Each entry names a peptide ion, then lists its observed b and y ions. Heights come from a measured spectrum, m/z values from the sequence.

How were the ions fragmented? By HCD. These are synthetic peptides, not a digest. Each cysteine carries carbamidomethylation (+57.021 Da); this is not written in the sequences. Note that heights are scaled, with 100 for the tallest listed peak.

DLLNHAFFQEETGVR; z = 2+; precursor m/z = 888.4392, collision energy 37
175.119/37.0 <y1>
229.118/68.0 <b2>
274.187/4.0 <y2>
331.209/11.0 <y3>
342.202/16.0 <b3>
432.257/37.0 <y4>
456.245/6.0 <b4>
561.299/26.0 <y5>
593.304/24.0 <b5>
660.820/12.0 <y11 2+>
664.341/18.0 <b6>
690.342/19.0 <y6>
717.842/3.0 <y12 2+>
774.384/2.0 <y13 2+>
801.383/8.0 <b14 2+>
811.410/6.0 <b7>
818.400/27.0 <y7>
958.478/2.0 <b8>
965.469/59.0 <y8>
1112.537/100.0 <y9>
1183.574/97.0 <y10>
1320.633/25.0 <y11>
1434.676/14.0 <y12>
1445.670/2.0 <b12>
1547.760/2.0 <y13>

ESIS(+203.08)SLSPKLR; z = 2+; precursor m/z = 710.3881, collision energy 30
175.119/13.0 <y1>
217.082/10.0 <b2>
330.166/7.0 <b3>
400.753/10.0 <y7 2+>
513.351/51.0 <y4>
600.383/100.0 <y5>
713.467/45.0 <y6>
800.499/57.0 <y7>
1090.610/10.0 <y8>

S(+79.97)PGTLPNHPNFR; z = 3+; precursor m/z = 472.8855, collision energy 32
175.119/7.0 <y1>
265.058/3.0 <b2>
267.145/21.0 <y4 2+>
322.187/3.0 <y2>
335.675/15.0 <y5 2+>
392.696/5.0 <y6 2+>
436.230/8.0 <y3>
441.222/82.0 <y7 2+>
497.764/13.0 <y8 2+>
533.283/100.0 <y4>
548.288/7.0 <y9 2+>
576.799/15.0 <y10 2+>
625.325/4.0 <y11 2+>
670.342/16.0 <y5>
784.385/10.0 <y6>
881.438/49.0 <y7>

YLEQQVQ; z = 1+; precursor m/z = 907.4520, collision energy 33
147.076/75.0 <y1>
246.145/27.0 <y2>
277.155/100.0 <b2>
374.203/9.0 <y3>
406.197/53.0 <b3>
534.256/48.0 <b4>
662.314/42.0 <b5>
761.383/13.0 <b6>

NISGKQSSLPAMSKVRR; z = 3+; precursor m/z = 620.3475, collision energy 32
175.119/12.0 <y1>
228.134/20.0 <b2>
315.166/4.0 <b3>
430.288/1.0 <y3>
472.777/7.0 <y8 2+>
500.283/2.0 <b5>
529.319/2.0 <y9 2+>
542.293/3.0 <b11 2+>
572.835/6.0 <y10 2+>
616.351/24.0 <y11 2+>
628.341/2.0 <b6>
680.380/36.0 <y12 2+>
744.427/9.0 <y13 2+>
764.911/2.0 <b15 2+>
772.938/26.0 <y14 2+>
802.405/2.0 <b8>
816.454/100.0 <y15 2+>
842.962/2.0 <b16 2+>
915.489/1.0 <b9>
944.546/2.0 <y8>

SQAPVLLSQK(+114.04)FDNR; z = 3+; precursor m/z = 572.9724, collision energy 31
175.119/4.0 <y1>
216.098/100.0 <b2>
287.135/28.0 <b3>
289.162/29.0 <y2>
397.201/3.0 <y5 2+>
404.189/10.0 <y3>
461.230/3.0 <y6 2+>
483.256/2.0 <b5>
504.746/12.0 <y7 2+>
551.257/26.0 <y4>
561.289/9.0 <y8 2+>
596.340/4.0 <b6>
617.831/17.0 <y9 2+>
667.365/5.0 <y10 2+>
709.424/2.0 <b7>
715.891/57.0 <y11 2+>
751.410/40.0 <y12 2+>
793.395/22.0 <y5>
921.454/14.0 <y6>
1008.486/57.0 <y7>
1121.570/29.0 <y8>
1234.654/18.0 <y9>
1333.722/4.0 <y10>

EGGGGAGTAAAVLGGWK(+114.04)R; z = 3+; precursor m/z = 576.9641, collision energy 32
175.119/6.0 <y1>
187.071/2.0 <b2>
302.172/1.0 <y3 2+>
330.682/3.0 <y4 2+>
359.193/2.0 <y5 2+>
415.735/7.0 <y6 2+>
417.257/3.0 <y2>
536.307/1.0 <y9 2+>
587.242/2.0 <b8>
603.336/6.0 <y3>
622.349/1.0 <y11 2+>
650.860/1.0 <y12 2+>
658.279/3.0 <b9>
660.358/21.0 <y4>
717.379/100.0 <y5>
729.316/5.0 <b10>
800.353/9.0 <b11>
830.463/58.0 <y6>
899.422/4.0 <b12>
929.532/19.0 <y7>
1000.569/13.0 <y8>
1071.606/7.0 <y9>
1142.643/3.0 <y10>